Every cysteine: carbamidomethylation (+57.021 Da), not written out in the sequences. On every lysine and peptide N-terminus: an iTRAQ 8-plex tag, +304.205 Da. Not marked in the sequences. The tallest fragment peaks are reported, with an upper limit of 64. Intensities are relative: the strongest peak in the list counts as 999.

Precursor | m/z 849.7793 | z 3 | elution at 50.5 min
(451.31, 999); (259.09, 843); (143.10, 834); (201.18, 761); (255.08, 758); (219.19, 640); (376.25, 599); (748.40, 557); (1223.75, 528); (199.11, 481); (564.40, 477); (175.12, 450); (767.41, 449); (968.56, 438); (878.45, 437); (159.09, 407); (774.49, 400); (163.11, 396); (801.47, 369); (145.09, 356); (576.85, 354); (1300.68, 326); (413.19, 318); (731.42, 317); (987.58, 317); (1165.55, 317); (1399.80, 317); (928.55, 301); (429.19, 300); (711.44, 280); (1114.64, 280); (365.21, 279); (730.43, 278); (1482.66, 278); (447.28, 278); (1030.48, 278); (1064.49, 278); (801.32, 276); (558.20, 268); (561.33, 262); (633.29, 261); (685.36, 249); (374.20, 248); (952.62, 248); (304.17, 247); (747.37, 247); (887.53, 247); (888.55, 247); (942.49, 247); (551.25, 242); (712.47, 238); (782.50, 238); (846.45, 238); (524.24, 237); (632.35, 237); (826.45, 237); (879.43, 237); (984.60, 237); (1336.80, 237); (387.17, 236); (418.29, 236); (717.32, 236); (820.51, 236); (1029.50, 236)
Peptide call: AQQDMGETMGELGLAFIK (confidence 0.99)
Modified residues: only the fixed ones; Molecular formula: C97[13C]14H183N27[15N]2O34S2; Mass error: -6.8 ppm; Cleavages seen: 11 of 17; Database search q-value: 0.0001; Species: Arachis hypogaea; Observed mass: 2546.316 Da
Marked peaks: b1 at 376.25; y1 at 451.31; y2 at 564.40; b3 at 632.35; b4 at 747.37; y4 at 782.50; y13-H2O++ at 826.45; b5 at 878.45; y6 at 952.62; b7 at 1064.49; b8 at 1165.55; b11 at 1482.66

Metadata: Organism: Arachis hypogaea. Recorded for this sample: run type: fraction series; material: shell; extract: high-pH reversed-phase peptide fraction; itraq channels: mixed treatment conditions. Digestion: trypsin. Which instrument? TripleTOF 5600.